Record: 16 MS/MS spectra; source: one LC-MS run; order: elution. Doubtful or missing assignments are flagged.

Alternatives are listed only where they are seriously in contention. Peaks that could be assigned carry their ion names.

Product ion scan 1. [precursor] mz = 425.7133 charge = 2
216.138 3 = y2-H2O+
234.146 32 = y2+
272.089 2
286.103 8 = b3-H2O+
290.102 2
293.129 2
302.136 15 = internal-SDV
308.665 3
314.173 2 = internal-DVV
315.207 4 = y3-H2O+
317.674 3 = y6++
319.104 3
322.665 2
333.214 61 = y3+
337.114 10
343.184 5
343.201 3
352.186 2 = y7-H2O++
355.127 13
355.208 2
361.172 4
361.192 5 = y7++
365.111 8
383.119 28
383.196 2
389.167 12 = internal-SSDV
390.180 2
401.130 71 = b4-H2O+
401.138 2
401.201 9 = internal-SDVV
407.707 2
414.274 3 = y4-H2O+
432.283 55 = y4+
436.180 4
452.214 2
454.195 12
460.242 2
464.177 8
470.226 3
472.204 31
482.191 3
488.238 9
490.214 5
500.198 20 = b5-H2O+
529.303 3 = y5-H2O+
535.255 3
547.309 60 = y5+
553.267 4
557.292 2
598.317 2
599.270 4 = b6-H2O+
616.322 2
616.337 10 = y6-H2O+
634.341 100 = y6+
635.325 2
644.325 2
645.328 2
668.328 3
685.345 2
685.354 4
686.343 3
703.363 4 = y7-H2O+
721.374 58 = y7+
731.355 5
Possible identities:
1. ESSDVVSK (confident, 99%)

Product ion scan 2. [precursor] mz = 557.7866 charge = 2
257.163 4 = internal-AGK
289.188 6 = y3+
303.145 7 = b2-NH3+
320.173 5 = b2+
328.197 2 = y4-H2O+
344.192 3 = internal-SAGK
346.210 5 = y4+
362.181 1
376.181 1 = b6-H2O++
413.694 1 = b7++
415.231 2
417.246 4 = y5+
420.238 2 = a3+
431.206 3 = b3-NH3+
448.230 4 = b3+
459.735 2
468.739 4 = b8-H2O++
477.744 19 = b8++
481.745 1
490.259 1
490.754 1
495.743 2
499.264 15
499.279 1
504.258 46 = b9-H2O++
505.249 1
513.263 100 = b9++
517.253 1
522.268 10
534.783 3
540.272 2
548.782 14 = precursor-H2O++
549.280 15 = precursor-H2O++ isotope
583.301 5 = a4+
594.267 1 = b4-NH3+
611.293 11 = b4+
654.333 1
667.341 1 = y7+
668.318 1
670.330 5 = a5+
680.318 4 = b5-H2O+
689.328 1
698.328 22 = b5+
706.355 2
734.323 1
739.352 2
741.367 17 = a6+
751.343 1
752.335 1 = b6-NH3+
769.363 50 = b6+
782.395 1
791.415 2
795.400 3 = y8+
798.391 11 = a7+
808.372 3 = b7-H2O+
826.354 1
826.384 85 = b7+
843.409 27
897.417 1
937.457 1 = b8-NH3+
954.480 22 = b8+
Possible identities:
1. YRQYSAGKAA (confident, 99%)

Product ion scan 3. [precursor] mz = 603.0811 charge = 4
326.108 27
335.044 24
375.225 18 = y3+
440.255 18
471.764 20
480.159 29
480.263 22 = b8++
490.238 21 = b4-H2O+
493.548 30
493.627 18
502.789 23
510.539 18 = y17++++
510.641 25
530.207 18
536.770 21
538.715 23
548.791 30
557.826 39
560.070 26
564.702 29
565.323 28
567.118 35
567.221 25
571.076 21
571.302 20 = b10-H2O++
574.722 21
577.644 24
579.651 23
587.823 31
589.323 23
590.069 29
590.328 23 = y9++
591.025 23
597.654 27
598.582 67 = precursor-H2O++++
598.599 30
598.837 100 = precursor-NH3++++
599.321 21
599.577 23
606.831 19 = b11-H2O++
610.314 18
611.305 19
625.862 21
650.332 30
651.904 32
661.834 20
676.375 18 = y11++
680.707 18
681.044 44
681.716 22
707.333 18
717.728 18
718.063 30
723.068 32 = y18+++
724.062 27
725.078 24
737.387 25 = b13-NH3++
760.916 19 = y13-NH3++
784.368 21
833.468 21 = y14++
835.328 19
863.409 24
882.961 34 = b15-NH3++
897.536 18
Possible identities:
1. ELQHHVKSVTAPYKYPRKVE (fairly confident, 90%)

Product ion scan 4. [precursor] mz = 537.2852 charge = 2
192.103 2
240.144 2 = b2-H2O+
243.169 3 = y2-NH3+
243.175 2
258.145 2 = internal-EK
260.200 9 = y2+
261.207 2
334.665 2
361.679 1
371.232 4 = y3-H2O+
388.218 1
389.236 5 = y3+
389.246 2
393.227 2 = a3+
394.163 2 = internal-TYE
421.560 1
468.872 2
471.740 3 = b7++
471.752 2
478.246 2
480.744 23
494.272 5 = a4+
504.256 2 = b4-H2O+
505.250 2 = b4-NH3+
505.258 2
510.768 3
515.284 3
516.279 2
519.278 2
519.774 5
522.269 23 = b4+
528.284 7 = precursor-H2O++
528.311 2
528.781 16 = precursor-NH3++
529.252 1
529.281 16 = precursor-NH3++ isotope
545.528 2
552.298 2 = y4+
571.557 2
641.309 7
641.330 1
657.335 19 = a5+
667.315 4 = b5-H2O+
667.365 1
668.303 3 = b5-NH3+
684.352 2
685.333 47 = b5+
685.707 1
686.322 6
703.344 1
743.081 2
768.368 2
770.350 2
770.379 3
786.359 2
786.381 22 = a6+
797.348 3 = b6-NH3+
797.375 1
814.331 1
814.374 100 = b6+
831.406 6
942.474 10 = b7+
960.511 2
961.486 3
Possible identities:
1. RTYTYEKL (confident, 99%)

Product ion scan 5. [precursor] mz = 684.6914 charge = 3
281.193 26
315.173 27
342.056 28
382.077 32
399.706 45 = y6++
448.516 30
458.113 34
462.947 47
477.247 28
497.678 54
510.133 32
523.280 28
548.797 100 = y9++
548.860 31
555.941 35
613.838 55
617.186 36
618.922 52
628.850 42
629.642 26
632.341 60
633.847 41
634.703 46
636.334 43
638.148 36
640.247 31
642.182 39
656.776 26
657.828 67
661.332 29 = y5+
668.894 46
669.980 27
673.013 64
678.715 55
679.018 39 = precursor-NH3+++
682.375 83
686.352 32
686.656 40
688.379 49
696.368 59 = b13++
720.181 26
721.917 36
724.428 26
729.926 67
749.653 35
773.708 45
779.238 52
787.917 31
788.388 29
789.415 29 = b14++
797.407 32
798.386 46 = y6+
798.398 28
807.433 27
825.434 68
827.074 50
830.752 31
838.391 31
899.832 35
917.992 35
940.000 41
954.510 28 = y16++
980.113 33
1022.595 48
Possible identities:
1. SGAVQLREDGKIHWAKEQ (fairly confident, 90%)

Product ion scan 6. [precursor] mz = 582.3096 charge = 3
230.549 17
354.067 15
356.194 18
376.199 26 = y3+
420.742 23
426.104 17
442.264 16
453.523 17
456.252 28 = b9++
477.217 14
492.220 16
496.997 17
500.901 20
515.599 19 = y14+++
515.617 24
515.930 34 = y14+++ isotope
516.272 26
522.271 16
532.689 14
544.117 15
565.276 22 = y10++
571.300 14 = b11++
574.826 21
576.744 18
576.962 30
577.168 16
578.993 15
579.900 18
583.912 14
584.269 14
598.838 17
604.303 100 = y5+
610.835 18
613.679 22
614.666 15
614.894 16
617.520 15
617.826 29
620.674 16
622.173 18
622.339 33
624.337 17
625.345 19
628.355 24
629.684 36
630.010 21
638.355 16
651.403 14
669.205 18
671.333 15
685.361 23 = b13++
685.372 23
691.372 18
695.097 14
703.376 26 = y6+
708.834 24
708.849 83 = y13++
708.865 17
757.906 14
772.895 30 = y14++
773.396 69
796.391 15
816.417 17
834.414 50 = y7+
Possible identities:
1. SLKSSLSHAMVIDSRN (fairly confident, 90%)

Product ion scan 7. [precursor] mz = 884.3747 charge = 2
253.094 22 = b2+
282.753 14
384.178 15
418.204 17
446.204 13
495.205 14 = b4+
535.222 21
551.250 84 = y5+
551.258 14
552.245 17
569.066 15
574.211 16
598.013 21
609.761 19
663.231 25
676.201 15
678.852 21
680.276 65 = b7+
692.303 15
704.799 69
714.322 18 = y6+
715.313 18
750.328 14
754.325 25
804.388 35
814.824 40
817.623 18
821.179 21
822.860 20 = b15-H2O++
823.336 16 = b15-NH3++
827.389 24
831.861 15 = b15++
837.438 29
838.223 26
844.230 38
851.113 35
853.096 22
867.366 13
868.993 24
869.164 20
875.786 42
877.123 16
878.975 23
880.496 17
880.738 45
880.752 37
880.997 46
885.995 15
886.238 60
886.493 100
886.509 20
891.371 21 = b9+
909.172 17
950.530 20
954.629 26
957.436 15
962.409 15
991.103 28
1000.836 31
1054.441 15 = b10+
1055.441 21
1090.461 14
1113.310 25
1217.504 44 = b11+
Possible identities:
1. HDNQGGAPNYYPNSFS (fairly confident, 90%)

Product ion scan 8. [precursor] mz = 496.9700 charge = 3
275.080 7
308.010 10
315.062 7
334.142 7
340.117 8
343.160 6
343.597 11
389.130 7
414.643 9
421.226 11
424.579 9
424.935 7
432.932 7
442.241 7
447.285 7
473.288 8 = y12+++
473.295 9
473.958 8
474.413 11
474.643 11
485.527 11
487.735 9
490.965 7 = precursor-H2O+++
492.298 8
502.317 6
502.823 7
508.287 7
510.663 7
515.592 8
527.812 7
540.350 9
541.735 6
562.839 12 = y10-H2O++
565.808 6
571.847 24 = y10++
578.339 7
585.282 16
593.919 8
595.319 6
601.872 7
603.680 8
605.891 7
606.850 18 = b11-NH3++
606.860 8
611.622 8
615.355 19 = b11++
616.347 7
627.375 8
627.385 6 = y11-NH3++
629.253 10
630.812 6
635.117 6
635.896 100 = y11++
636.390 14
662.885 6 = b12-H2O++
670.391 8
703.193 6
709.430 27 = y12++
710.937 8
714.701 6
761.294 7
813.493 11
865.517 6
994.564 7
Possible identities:
1. AFKTRISNIPTIK (fairly confident, 90%)

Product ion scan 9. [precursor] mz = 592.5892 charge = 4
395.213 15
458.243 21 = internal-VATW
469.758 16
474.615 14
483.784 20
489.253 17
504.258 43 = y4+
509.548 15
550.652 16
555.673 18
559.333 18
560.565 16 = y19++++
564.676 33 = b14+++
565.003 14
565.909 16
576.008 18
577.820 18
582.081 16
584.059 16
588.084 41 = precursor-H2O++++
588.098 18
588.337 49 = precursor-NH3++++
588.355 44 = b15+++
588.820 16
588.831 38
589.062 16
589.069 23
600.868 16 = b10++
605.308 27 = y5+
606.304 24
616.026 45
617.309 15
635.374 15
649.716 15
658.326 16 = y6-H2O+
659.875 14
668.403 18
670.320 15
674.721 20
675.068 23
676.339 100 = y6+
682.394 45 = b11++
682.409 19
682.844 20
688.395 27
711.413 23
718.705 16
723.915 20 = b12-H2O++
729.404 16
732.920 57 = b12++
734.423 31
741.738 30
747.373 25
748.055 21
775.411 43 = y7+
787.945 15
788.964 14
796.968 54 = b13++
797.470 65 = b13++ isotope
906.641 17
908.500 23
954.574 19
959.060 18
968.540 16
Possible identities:
1. KTSRFLRTPLYTKVATWGNK (fairly confident, 90%)

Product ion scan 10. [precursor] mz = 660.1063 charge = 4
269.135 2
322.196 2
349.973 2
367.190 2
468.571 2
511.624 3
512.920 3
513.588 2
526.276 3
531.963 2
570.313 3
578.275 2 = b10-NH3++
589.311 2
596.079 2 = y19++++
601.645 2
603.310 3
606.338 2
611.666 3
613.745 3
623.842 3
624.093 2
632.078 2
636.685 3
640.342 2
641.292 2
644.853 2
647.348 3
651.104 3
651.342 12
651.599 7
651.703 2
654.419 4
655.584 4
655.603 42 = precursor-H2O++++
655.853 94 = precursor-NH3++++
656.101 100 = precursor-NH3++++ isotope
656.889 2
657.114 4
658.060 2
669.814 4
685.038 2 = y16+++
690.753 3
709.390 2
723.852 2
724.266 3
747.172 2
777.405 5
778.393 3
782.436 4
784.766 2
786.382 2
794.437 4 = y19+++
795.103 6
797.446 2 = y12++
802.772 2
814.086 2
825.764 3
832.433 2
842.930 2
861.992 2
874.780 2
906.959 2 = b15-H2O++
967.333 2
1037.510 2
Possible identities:
1. QQKEATTEQQLRELFEKQKFK (tentative, 60%)

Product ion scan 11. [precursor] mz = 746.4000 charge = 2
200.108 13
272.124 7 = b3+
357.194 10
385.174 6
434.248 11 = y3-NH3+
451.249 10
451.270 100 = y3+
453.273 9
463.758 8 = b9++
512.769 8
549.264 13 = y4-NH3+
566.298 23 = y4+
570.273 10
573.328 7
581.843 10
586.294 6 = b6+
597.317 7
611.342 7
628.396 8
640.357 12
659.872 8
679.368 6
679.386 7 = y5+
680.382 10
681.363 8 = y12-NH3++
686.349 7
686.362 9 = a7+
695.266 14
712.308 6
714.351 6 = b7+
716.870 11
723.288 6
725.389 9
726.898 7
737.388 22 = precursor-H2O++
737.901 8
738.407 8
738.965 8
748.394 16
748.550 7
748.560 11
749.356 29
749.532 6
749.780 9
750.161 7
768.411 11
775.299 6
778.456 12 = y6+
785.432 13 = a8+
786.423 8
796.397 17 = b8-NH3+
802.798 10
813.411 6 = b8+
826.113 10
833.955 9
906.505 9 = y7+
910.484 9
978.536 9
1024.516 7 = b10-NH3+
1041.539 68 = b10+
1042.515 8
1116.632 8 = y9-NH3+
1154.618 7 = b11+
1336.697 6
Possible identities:
1. [Acetyl]-AASSRAQVLDLYR (confident, 99%)

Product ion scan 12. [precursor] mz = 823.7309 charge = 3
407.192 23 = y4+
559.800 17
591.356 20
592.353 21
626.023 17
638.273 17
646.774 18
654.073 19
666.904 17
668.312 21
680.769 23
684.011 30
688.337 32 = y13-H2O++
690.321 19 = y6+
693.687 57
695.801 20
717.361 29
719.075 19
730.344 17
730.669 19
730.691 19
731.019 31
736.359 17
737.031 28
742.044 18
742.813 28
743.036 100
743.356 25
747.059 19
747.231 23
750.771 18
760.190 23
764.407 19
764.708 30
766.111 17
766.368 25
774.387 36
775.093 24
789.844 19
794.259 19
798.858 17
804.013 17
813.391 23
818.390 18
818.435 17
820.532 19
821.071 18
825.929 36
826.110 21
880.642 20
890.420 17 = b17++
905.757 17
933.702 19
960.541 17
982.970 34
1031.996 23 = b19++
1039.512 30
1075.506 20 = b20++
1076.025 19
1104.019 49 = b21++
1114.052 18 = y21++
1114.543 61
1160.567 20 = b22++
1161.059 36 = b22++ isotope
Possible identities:
1. [Acetyl]-AEPSAPESKHKSSLNSSPWSGLM (fairly confident, 90%)

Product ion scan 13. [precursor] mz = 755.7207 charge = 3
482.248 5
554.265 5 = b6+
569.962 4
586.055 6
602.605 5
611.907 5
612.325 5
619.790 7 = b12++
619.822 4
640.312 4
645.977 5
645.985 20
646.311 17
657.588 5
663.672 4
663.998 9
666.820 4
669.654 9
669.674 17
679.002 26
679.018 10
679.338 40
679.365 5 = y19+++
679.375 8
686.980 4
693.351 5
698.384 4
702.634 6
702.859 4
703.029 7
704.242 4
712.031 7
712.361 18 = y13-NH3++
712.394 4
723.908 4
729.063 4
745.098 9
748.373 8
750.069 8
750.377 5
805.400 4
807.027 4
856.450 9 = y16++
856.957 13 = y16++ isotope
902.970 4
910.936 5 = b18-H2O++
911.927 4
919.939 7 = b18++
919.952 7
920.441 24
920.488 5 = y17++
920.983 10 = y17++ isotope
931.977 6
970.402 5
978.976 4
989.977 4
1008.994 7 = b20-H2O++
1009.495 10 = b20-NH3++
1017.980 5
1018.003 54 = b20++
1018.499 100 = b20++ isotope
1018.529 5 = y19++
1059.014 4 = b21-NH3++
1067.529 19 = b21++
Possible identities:
1. GDGPVQGTIHFEQKASGEPVVL (fairly confident, 90%)

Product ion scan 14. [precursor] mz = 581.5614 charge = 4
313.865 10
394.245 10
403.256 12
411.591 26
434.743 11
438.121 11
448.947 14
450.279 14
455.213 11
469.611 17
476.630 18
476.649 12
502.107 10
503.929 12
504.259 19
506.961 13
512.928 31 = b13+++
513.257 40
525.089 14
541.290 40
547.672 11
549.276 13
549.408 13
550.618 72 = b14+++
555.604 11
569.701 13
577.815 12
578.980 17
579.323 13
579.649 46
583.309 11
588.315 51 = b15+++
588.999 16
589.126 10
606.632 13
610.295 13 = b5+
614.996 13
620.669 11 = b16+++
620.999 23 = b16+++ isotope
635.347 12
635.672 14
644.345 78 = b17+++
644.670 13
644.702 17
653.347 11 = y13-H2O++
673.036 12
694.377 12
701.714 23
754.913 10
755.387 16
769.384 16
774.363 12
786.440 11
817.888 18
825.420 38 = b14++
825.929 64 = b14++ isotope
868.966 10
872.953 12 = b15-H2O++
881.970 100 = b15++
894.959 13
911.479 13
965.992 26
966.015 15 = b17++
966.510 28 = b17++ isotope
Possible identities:
1. [Acetyl]-SSKQHYVKLNDGHLIPALGFG (fairly confident, 90%)

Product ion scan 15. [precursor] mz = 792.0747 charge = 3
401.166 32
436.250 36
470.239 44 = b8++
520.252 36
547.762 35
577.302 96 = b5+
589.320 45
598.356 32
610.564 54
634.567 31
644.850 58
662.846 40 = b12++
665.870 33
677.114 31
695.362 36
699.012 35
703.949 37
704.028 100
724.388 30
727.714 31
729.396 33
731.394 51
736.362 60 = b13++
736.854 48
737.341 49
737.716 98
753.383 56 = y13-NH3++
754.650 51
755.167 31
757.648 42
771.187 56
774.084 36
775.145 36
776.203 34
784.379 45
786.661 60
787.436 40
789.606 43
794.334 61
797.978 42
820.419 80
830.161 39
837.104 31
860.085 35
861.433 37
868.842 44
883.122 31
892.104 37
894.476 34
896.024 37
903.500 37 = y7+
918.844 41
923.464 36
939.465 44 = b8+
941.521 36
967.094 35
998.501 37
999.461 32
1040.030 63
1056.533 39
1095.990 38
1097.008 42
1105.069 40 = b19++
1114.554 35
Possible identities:
1. GYLRSQFSLTNGM[Oxidation]YPHKLVF (fairly confident, 90%)

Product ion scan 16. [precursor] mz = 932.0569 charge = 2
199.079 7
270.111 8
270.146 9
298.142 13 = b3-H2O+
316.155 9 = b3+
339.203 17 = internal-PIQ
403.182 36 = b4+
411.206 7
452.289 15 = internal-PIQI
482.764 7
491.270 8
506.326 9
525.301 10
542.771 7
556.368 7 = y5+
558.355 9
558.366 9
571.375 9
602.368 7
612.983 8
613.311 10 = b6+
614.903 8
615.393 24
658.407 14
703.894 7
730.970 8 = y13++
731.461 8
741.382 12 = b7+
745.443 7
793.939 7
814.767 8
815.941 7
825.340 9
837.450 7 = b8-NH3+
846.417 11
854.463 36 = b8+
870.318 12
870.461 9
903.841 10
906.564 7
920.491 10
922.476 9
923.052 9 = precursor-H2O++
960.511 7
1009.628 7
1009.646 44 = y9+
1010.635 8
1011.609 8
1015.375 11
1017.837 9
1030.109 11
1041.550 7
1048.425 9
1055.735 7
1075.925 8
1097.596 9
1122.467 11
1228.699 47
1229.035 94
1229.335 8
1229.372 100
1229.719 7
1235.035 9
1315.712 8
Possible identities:
1. [Acetyl]-SSVSPIQIPSRLPLLLT (fairly confident, 90%)

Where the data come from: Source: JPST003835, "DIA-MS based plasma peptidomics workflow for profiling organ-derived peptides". Source species: Mus musculus. Sample conditions: material: liver; extract: endogenous peptide extract. The workflow contained no protease digestion step. The instrument used was timsTOF HT.